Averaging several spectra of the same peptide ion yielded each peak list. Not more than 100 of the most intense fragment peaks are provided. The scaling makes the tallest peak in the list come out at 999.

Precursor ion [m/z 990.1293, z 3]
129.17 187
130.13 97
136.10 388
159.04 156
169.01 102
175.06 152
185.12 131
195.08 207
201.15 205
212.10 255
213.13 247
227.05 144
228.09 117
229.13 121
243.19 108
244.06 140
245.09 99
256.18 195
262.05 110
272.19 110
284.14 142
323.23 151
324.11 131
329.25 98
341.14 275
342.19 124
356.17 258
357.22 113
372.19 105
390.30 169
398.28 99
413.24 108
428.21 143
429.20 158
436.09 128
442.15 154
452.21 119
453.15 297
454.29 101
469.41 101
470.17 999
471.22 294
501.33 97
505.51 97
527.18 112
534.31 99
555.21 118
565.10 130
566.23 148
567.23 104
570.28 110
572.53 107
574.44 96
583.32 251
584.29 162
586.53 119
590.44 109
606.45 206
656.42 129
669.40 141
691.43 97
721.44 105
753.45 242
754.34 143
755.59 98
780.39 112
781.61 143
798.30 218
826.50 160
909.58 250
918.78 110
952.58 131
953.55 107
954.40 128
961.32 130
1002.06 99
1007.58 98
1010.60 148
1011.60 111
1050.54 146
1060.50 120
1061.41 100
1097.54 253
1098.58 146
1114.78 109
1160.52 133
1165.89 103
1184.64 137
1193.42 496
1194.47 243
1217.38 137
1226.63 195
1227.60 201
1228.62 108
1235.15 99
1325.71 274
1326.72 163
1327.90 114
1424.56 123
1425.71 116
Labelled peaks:
m/z 129.17: y1-H2O
m/z 136.10: Y immonium
m/z 159.04: W immonium
m/z 185.12: a2
m/z 195.08: b2-H2O
m/z 262.05: y2
m/z 390.30: y3
m/z 606.45: y5
m/z 691.43: b13++
m/z 753.45: y6
m/z 754.34: y6 iso1
m/z 909.58: y8
m/z 1010.60: y9
m/z 1011.60: y9 iso1
m/z 1097.54: y10
m/z 1098.58: y10 iso1
m/z 1193.42: y22++
m/z 1226.63: y11
m/z 1325.71: y12
m/z 1326.72: y12 iso1
Putative IDs:
1. N[Deamidated]PEEIPWGEAGAEYVVESTGVFTDKDK (prob. 0.99)
Modifications: deamidation on N1 | Intensity explained: 25% | Residues whose order the peaks leave open: N1-I5, P6-E13, Y14-V15, G20-V21, T23-D24, D26-K27

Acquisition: Species of origin: Zea mays. MS/MS fragmentation: HCD. Low-resolution MS/MS; allow 0.5 m/z on fragment masses.